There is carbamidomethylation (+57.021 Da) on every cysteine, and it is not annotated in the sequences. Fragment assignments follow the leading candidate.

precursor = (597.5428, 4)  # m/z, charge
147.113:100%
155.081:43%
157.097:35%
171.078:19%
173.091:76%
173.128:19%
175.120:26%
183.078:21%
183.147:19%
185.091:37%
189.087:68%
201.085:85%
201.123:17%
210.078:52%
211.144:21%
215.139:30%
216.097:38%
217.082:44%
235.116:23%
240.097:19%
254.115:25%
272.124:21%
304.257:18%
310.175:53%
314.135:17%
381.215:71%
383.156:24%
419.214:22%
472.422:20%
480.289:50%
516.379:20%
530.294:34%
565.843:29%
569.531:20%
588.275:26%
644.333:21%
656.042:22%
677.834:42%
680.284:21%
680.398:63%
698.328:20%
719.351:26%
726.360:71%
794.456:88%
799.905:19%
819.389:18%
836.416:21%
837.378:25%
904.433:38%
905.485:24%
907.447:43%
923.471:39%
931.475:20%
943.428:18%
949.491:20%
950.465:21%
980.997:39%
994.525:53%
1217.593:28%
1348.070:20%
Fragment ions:
y1: 147.113
a2: 183.147
b2: 211.144
y12^2+: 677.834
y6: 719.351
y13^2+: 726.360
y14^2+: 799.905
y8: 904.433
y16^2+: 907.447
y11: 1217.593
Best candidate: LPSEFSQFPHGQKGQHYSGQK
Conf.: 90%
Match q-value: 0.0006
From protein: Semenogelin-1 (SEMG1, P04279)
Taxon: Homo sapiens
Order taken from the database: L1-P2, S3-F5, S6-Q7, G11-K13, G14-Q15, H16-Q20
Likely co-fragmented peptide: EAAENSLVAYK (2+, m/z 597.80): b3 272.124, y2 310.175, y3 381.215, y6 680.398, y9 994.525

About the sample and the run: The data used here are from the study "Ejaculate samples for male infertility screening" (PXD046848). Organism: Homo sapiens. Sample details: material: seminal plasma; clinical group: healthy normozoospermic fertile. Peptides were produced with trypsin as the protease. What were the spectra measured on? Q Exactive HF.